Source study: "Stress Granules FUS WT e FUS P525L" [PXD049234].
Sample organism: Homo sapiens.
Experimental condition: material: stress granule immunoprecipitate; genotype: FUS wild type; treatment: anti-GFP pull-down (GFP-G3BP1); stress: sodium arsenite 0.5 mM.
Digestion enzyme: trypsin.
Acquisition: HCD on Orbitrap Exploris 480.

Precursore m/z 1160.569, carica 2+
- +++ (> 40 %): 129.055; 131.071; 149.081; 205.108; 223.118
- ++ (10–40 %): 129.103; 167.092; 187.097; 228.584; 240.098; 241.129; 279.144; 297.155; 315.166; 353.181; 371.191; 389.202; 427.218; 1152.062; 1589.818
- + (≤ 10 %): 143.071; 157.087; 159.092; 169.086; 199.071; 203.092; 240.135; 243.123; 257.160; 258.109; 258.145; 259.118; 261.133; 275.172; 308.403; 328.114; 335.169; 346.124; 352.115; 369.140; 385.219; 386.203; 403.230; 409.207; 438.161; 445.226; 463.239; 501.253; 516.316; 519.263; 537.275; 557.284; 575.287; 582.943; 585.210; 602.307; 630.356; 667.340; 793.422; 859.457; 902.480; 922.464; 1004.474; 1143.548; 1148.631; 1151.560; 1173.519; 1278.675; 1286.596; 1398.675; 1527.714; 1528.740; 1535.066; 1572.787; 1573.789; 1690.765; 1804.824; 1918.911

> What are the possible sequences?
EQESEKPSQELLEYNIQQK 99%

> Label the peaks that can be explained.
129.103 -> y1-H2O+, 240.098 -> b2-H2O+, 257.160 -> y2-H2O+, 258.109 -> b2+, 258.145 -> y2-NH3+, 275.172 -> y2+, 369.140 -> b3-H2O+, 385.219 -> y3-H2O+, 386.203 -> y3-NH3+, 403.230 -> y3+, 516.316 -> y4+, 585.210 -> b5-H2O+, 630.356 -> y5+, 793.422 -> y6+, 859.457 -> y14++, 922.464 -> y7+, 1148.631 -> y9+, 1151.560 -> precursor-H2O++, 1152.062 -> precursor-NH3++, 1398.675 -> b12+, 1527.714 -> b13+, 1572.787 -> y13-NH3+, 1573.789 -> y13-NH3+ iso1, 1589.818 -> y13+, 1804.824 -> b15+